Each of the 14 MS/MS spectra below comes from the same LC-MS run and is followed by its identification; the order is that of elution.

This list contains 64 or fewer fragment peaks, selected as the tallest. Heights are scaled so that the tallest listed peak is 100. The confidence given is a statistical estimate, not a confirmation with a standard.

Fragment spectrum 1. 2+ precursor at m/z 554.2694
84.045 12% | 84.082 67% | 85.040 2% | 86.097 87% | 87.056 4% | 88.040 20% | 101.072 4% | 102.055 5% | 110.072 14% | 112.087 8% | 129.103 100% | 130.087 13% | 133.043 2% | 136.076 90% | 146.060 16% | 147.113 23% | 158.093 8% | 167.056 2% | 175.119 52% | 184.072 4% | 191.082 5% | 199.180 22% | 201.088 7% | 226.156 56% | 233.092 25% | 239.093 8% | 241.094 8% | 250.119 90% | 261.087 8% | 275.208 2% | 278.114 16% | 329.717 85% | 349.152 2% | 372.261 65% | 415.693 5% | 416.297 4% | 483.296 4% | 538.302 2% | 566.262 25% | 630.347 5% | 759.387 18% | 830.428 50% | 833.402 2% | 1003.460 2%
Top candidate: NYAEEEPKK - 0.99
Chemical formula: C48H74N12O18 | Share of listed intensity explained: 55% | Residues whose order the peaks leave open: N1-Y2
Ions assigned: y1-H2O+ 129.103; immonium Y 136.076; a2+ 250.119; immonium K-NH3 84.082; y3+ 372.261; y7+ 830.428; y1+ 147.113; y6+ 759.387; b2+ 278.114; y1-NH3+ 130.087; immonium E-H2O 84.045; b2-NH3+ 261.087; y5+ 630.347; immonium E 102.055; a1+ 87.056; y4-H2O+ 483.296; y2+ 275.208; b3+ 349.152

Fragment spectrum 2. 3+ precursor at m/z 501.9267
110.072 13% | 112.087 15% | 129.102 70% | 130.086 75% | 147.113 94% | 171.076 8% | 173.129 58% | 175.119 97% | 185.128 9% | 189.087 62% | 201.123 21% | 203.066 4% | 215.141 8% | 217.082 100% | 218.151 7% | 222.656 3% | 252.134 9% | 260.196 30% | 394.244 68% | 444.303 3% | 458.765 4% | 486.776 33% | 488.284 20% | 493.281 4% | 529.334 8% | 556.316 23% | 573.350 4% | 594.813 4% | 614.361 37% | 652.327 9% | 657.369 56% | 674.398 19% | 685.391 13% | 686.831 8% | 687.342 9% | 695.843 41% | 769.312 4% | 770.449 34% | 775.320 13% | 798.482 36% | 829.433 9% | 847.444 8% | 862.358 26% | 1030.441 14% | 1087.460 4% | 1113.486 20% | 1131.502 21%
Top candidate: LSDTDSRAEPATIK - 0.99
Chemical formula: C62H106N18O25 | Share of listed intensity explained: 38% | Residues whose order the peaks leave open: T4-D5, S6-E9, P10-T12
Ions assigned: y1+ 147.113; y1-NH3+ 130.086; y1-H2O+ 129.102; a2+ 173.129; y13++ 695.843; y9++ 486.776; y2+ 260.196; b2+ 201.123; immonium R-NH3 112.087; y12++ 652.327; y13-H2O++ 686.831; y5+ 529.334; y11++ 594.813

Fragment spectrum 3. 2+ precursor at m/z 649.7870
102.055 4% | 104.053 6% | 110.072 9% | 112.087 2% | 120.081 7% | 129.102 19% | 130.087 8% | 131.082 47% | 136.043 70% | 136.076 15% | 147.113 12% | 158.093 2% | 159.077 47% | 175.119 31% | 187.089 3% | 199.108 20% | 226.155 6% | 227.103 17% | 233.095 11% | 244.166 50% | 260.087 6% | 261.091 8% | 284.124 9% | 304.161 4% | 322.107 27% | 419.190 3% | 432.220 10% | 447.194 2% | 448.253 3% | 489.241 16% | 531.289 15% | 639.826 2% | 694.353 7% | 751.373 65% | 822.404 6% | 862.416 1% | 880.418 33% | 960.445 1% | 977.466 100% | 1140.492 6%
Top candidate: TGESFC[+57.0215]EALER - 0.90
Chemical formula: C53H83N15O21S | Share of listed intensity explained: 21% | Residues whose order the peaks leave open: T1-G2, E3-L9
Ions assigned: a2+ 131.082; b2+ 159.077; y1+ 175.119; immonium F 120.081; y9+ 1140.492; immonium E 102.055; y2+ 304.161; immonium R-NH3 112.087; y1-NH3+ 158.093

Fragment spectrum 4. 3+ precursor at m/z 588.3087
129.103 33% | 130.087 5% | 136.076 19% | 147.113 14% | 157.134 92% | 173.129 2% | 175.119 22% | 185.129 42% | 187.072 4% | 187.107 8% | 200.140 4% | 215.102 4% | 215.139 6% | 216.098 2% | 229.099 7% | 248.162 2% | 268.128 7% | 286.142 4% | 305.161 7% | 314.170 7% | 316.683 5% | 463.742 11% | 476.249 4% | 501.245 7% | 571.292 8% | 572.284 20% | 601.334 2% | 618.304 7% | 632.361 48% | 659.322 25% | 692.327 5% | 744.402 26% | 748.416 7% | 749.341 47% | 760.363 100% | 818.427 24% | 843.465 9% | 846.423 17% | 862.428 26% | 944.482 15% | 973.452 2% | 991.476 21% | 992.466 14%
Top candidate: AKESTTIDVGEPSTVTK - 0.90
Chemical formula: C74H127N19O30 | Share of listed intensity explained: 21% | Residues whose order the peaks leave open: A1-K2, E3-T6, I7-D8, G10-E11, P12-V15
Ions assigned: y6+ 632.361; y1-H2O+ 129.103; y8+ 818.427; b8+ 846.423; y1+ 147.113; b6+ 618.304; y6++ 316.683; y1-NH3+ 130.087; b2+ 200.140; y2+ 248.162

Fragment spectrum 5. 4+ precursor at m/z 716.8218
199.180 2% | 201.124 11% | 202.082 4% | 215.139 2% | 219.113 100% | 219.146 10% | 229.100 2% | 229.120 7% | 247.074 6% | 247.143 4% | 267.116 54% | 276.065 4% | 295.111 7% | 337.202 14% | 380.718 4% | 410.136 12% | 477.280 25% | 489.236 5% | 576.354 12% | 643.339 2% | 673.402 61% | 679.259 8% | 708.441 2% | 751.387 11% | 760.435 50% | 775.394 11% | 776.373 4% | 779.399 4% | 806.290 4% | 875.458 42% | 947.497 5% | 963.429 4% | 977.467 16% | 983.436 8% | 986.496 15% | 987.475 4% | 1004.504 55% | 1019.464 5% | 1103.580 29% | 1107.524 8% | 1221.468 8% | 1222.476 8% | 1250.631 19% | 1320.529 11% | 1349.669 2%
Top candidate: YMDADC[+57.0215]DTGASKAEVFVEDSPVSSKR - 0.90
Chemical formula: C119H186N32O46S2 | Share of listed intensity explained: 66% | Residues whose order the peaks leave open: Y1-M2, A4-K12, A13-V15, S23-R26
Ions assigned: y6+ 673.402; y9+ 1004.504; a2+ 267.116; y7+ 760.435; y8+ 875.458; y10+ 1103.580; y4+ 477.280; y11+ 1250.631; y9-H2O+ 986.496; y6++ 337.202; b3+ 410.136; y5+ 576.354; int EV-CO 201.124; y14++ 775.394; int EV 229.120; b2+ 295.111; int MD 247.074; y7++ 380.718; int VF 247.143; int DC[+57.0215] 276.065; y9-NH3+ 987.475

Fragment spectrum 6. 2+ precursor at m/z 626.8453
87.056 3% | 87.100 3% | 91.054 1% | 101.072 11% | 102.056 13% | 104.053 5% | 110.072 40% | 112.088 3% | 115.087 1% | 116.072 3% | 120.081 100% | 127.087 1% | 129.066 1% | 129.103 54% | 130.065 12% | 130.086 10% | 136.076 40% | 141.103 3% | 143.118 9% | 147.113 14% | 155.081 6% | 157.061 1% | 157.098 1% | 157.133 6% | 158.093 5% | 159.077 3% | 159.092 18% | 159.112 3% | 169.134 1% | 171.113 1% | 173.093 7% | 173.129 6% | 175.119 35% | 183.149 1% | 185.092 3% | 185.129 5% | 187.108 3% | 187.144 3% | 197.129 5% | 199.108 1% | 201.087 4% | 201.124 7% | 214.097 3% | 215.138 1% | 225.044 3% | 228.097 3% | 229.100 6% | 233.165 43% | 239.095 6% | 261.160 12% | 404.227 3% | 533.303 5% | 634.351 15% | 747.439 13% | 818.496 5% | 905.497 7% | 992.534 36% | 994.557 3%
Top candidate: FLSSALTSSALR - 0.99
Chemical formula: C55H93N15O18 | Share of listed intensity explained: 50% | Residues whose order the peaks leave open: F1-L2, S4-A5, S8-L11
Ions assigned: immonium F 120.081; a2+ 233.165; y10+ 992.534; y1+ 175.119; y6+ 634.351; y7+ 747.439; b2+ 261.160; y9+ 905.497; int LS 201.124; int LS-CO 173.129; int AL-CO 157.133; int AL 185.129; y5+ 533.303; y1-NH3+ 158.093; int LT-H2O 197.129; int LT-CO 187.144; int SA 159.077; immonium R-NH3 112.088; int LT 215.138

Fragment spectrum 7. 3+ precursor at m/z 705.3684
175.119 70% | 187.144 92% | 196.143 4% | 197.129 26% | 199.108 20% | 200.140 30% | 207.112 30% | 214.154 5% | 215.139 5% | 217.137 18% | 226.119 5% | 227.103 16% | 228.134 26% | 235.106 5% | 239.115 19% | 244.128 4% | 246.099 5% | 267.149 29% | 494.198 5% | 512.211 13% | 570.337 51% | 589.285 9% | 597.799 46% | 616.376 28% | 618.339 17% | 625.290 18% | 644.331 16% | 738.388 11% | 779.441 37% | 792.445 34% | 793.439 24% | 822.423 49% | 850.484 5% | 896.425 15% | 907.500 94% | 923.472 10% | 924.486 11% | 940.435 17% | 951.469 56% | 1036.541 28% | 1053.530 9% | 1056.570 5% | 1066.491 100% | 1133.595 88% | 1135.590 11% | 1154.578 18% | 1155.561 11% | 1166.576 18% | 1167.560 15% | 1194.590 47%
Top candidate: GSHTELLKDPEGAYSQLIR - 0.99
Chemical formula: C92H148N26O31 | Share of listed intensity explained: 31% | Residues whose order the peaks leave open: G1-E5, L7-D9, S15-I18
Ions assigned: y8+ 907.500; y10+ 1133.595; y1+ 175.119; y6+ 779.441; y9+ 1036.541; y5+ 616.376; y14-NH3++ 793.439; b6+ 625.290; b5+ 512.211; y7+ 850.484; b5-H2O+ 494.198
Likely interfering peptide: TIKDEGFGSLWR, charge 2, m/z 704.86; its peaks: b2+ 215.139; y5+ 618.339; y7+ 822.423; y8+ 951.469; y9+ 1066.491; y10+ 1194.590

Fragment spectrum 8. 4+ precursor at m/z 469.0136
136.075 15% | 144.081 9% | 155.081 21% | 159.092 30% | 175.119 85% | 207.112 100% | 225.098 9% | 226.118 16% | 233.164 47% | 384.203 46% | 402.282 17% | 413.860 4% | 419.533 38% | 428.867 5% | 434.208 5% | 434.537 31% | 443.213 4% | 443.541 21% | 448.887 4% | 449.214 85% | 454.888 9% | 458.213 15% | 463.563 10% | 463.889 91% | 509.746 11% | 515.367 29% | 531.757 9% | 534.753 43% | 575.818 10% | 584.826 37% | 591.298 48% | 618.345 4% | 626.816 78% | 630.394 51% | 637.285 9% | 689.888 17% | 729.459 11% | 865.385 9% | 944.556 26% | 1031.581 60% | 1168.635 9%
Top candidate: LFSFPLHSSQVDIVKR - 0.99
Chemical formula: C87H137N23O23 | Share of listed intensity explained: 34% | Residues whose order the peaks leave open: L1-F4, P5-L6, S9-Q10, V14-K15
Ions assigned: y1+ 175.119; y9+ 1031.581; y5+ 630.394; a2+ 233.164; y10++ 584.826; y4+ 515.367; y8+ 944.556; y3+ 402.282; y12++ 689.888; y6+ 729.459; y10-H2O++ 575.818; y10+ 1168.635

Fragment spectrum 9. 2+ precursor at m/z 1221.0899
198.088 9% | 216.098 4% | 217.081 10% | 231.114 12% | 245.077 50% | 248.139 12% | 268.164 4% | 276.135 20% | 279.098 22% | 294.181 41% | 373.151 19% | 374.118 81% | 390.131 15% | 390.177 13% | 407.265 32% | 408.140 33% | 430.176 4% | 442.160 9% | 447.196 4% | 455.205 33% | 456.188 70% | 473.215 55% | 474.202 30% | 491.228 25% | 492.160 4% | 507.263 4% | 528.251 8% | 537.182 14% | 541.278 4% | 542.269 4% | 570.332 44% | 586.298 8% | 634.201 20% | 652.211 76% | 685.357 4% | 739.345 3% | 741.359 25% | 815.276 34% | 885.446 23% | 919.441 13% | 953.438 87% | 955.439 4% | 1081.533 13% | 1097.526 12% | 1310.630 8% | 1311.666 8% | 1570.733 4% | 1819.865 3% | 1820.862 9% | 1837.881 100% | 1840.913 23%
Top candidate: QFNTIPGLMEGTAKPDYATC[+57.0215]VK - 0.90
Chemical formula: C107H169N27O34S2 | Share of listed intensity explained: 39% | Residues whose order the peaks leave open: Q1-F2, P6-L8, M9-E10, G11-A13, P15-D16, Y17-A18, T19-K22
Ions assigned: y17+ 1837.881; y8+ 953.438; b4-H2O+ 473.215; b4-NH3+ 474.202; b4+ 491.228; y6+ 741.359; b2+ 276.135; b3-NH3+ 373.151; y17++ 919.441; y9+ 1081.533; b3+ 390.177; a2+ 248.139; y17-NH3+ 1820.862; int PGLME 528.251; y12+ 1310.630; b5-H2O+ 586.298; y4+ 507.263; int IPG 268.164; y14+ 1570.733; y17-H2O+ 1819.865

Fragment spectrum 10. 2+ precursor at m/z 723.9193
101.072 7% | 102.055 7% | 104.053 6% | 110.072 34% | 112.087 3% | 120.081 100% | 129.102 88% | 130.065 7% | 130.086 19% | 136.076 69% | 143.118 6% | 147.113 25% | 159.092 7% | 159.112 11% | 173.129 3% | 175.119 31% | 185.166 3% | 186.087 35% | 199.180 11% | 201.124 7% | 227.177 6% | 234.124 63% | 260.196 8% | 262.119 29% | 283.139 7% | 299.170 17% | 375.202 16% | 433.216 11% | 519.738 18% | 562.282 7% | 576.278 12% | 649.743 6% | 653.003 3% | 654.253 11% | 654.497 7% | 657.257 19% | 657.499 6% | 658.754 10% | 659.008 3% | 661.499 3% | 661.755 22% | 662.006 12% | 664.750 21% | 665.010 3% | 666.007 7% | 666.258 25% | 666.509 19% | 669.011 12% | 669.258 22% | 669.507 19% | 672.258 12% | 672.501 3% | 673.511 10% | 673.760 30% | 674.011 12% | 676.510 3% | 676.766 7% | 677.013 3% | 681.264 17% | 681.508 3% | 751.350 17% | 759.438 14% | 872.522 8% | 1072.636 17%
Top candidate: NFLSLLAENGKLK - 0.99
Chemical formula: C66H111N17O19 | Share of listed intensity explained: 37% | Residues whose order the peaks leave open: N1-F2, S4-L5, L6-A7, E8-K11
Ions assigned: immonium F 120.081; y1-H2O+ 129.102; a2+ 234.124; b2+ 262.119; y1+ 147.113; y1-NH3+ 130.086; y10+ 1072.636; b3+ 375.202; b7+ 759.438; y8+ 872.522; y2+ 260.196; immonium E 102.055

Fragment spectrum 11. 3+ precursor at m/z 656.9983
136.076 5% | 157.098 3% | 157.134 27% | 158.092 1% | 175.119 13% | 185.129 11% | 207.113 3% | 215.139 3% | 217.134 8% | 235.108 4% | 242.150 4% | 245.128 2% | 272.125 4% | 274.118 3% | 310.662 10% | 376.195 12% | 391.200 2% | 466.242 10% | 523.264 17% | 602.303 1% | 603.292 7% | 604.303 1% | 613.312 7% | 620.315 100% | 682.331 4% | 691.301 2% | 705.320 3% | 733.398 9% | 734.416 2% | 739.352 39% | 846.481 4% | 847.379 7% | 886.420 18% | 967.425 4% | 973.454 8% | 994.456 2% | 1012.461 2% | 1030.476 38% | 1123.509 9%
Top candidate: GVDFKGQDFELLPFGSGR - 0.99
Chemical formula: C90H133N23O27 | Share of listed intensity explained: 50% | Residues whose order the peaks leave open: G1-V2, F4-F9, G15-G17
Ions assigned: y6+ 620.315; y5+ 523.264; y1+ 175.119; y4+ 376.195; y6++ 310.662; y7+ 733.398; b10+ 1123.509; int PF-CO 217.134; y6-NH3+ 603.292; y8+ 846.481; b3+ 272.125; b2+ 157.098; b9+ 994.456; int PF 245.128; int DFK 391.200; y1-NH3+ 158.092; y6-H2O+ 602.303

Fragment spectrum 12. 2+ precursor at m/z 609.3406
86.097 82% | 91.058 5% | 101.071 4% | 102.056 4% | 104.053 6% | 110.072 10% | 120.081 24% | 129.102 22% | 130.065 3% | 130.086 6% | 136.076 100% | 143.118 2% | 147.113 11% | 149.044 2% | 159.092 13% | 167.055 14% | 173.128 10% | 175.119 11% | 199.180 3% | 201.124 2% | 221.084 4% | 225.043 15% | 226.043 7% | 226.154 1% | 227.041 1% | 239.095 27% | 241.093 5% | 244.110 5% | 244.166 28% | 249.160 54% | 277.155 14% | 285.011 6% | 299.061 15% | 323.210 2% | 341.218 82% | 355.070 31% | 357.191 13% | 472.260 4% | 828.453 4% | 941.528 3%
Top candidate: YLLGWLMPPK - 0.99
Chemical formula: C61H92N12O12S | Share of listed intensity explained: 69% | Residues whose order the peaks leave open: Y1-L2, G4-L6
Ions assigned: immonium Y 136.076; y3+ 341.218; immonium L/I 86.097; a2+ 249.160; y2+ 244.166; y1-H2O+ 129.102; b2+ 277.155; immonium W 159.092; int LGW 357.191; y1+ 147.113; y1-NH3+ 130.086; immonium M 104.053; int GW 244.110; y7+ 828.453; y4+ 472.260; y8+ 941.528; y3-H2O+ 323.210; y2-H2O+ 226.154

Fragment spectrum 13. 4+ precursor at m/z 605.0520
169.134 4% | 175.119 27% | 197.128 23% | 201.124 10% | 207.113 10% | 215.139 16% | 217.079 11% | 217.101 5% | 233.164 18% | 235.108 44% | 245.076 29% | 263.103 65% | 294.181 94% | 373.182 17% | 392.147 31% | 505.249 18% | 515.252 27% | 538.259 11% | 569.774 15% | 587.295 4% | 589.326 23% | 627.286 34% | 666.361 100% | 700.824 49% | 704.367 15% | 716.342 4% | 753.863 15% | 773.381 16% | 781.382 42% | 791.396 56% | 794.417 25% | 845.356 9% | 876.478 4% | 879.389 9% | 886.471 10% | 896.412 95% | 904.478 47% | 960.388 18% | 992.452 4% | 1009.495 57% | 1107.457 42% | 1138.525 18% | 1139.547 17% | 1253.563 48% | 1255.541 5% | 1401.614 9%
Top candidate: ISKEEFGLIFDELDDTRDFK - 0.99
Chemical formula: C109H165N25O37 | Share of listed intensity explained: 73% | Residues whose order the peaks leave open: I1-S2, K3-E5, F6-G7, T16-D18, F19-K20
Ions assigned: y5+ 666.361; y7+ 896.412; y2+ 294.181; int FD 263.103; y8+ 1009.495; b7+ 791.396; y11++ 700.824; y10+ 1253.563; b8+ 904.478; int FD-CO 235.108; y6+ 781.382; y10++ 627.286; int FDE 392.147; int DE 245.076; y8++ 505.249; y9+ 1138.525; int DTR 373.182; b7-H2O+ 773.381; y9++ 569.774; b8-H2O+ 886.471; b2+ 201.124; y7-NH3+ 879.389; a8+ 876.478; b5+ 587.295

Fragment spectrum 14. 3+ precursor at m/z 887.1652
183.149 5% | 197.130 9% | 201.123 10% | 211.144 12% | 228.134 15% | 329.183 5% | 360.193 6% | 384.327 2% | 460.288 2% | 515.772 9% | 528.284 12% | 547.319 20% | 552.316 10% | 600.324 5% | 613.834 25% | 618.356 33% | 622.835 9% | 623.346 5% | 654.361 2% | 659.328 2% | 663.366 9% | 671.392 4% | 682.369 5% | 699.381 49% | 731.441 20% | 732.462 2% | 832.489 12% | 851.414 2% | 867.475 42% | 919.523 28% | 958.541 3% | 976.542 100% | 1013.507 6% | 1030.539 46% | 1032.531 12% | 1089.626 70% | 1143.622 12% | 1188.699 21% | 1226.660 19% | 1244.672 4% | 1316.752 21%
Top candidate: FPLNQVPAYITVQVIGSTLASATLR - 0.98
Chemical formula: C122H199N31O35 | Share of listed intensity explained: 84% | Residues whose order the peaks leave open: F1-V6, P7-A8, A22-R25
Ions assigned: y10+ 976.542; y11+ 1089.626; b6+ 699.381; b9+ 1030.539; b8+ 867.475; y6+ 618.356; y9+ 919.523; y12+ 1188.699; y13+ 1316.752; y7+ 731.441; y5+ 547.319; b11-H2O+ 1226.660; int LN 228.134; int PL 211.144; y8+ 832.489; b10+ 1143.622; int PLNQV 552.316; int TV 201.123; int VP 197.130; b9-NH3+ 1013.507; int PL-CO 183.149; int TVQ 329.183; a6+ 671.392; b11+ 1244.672; y10-H2O+ 958.541; y4+ 460.288

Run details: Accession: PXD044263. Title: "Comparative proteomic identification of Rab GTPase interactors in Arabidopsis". The origin of the sample is Arabidopsis thaliana. Liquid-grown seedling roots treated with NAA; DTSSP crosslinking, microsome solubilisation in CHAPS, anti-GFP magnetic bead co-IP; short SDS-PAGE, in-gel trypsin digestion; C18 nanoLC 60 min gradient, Q Exactive HF, top-12 HCD. Recorded for this sample: strain: Col-0; material: roots; treatment: naphthyl acetic acid; dose: 5 µM; time: 3 days after treatment (17 days growth); medium: 0.3x Murashige and Skoog, 1% sucrose, liquid; extract: anti-GFP co-immunoprecipitation of crosslinked microsomes. The proteins underwent trypsin digestion.